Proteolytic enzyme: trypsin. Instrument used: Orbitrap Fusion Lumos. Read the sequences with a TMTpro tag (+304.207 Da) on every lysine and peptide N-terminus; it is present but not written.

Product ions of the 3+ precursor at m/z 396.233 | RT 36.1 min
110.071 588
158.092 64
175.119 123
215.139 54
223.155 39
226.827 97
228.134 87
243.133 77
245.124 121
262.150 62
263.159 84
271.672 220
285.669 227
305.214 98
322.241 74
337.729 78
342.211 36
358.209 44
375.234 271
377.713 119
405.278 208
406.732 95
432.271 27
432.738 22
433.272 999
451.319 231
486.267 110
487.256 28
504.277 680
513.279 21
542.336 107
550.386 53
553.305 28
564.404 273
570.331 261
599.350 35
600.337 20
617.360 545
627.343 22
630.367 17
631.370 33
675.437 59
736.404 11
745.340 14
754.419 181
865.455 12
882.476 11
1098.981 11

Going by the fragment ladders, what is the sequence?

The 3+ precursor ion, m/z 396.233, has neutral mass 1185.677 Da.

y ladder from the C-terminus, baseline water + proton = 19.018:
y1 175.119: +156.101 = R
y2 262.150: +87.031 = S
y3 375.234: +113.084 = L/I
y4 504.277: +129.043 = E
y5 617.360: +113.083 = L/I
y6 754.419: +137.059 = H
Last y ion to whole peptide (MH+): 432.27 = Q with the terminal +304.21

The b series goes from the N-terminus, and its starting value is a proton (1.007):
b1 433.272: +432.265 = Q with the terminal +304.21
b2 570.331: +137.059 = H

This spectrum was matched to QHLELSR, which has a computed mass of 1185.679 Da. Caveat: nothing in these steps tells L from I.

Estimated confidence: 99%
Fragment ions: {"immonium H": 110.071, "y1-NH3": 158.092, "y1": 175.119, "int. LE-CO": 215.139, "int. LE": 243.133, "y2-NH3": 245.124, "y2": 262.150, "b2 2+": 285.669, "intact tag": 305.214, "b3 2+": 342.211, "y3-NH3": 358.209, "y3": 375.234, "y6 2+": 377.713, "a1": 405.278, "b4 2+": 406.732, "b1": 433.272, "y4-H2O": 486.267, "y4": 504.277, "a2": 542.336, "b2-NH3": 553.305, "b2": 570.331, "y5-H2O": 599.350, "y5-NH3": 600.337, "y5": 617.360, "y6-H2O": 736.404, "y6": 754.419}